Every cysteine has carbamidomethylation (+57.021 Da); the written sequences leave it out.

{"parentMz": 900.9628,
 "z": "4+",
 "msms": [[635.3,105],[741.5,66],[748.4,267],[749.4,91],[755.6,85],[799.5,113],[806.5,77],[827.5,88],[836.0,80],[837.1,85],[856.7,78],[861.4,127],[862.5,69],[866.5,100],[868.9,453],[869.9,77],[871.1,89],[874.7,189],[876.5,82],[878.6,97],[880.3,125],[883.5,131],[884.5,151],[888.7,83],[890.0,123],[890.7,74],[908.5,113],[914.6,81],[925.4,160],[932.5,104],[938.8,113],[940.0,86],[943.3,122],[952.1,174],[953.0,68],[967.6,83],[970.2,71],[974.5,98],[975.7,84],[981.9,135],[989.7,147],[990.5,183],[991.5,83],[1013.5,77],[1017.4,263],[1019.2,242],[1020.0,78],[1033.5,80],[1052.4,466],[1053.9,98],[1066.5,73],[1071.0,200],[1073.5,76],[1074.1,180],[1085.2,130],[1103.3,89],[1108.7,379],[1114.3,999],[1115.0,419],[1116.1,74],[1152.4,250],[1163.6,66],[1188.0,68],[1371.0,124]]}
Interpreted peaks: {"y5+": 635.3, "y6+": 748.4, "y6+ iso1": 749.4, "y14++": 827.5, "y7+": 861.4, "y7+ iso1": 862.5, "y8+": 932.5, "y24+++": 943.3, "b17++": 974.5, "y9+": 1033.5, "y27+++": 1052.4, "b29+++": 1108.7, "y29+++": 1114.3, "b24++": 1371.0}
Call: IFSVVEVGQQLIDERHPQSEEFTALIDELMK
Confidence: high
Mods: none; Molecular formula: C160H254N40O52S; Error: +1.1 ppm; Explained intensity: 33%; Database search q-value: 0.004; From protein: Spectrin beta chain (CGI_10013845, K1QFR9); Location: 1538-1568; Taxon: Magallana gigas; Neutral mass: 3599.822 Da; Stretches of unproven order: I1-F2, S3-V4, V5-V7, G8-P17, Q18-F22, D27-L29, M30-K31

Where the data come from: Taxon: Magallana gigas. Sample details: material: gill mitochondria; extract: phosphoprotein-enriched mitochondrial proteins. Protease: trypsin. Low-resolution MS/MS; allow 0.5 m/z on fragment masses.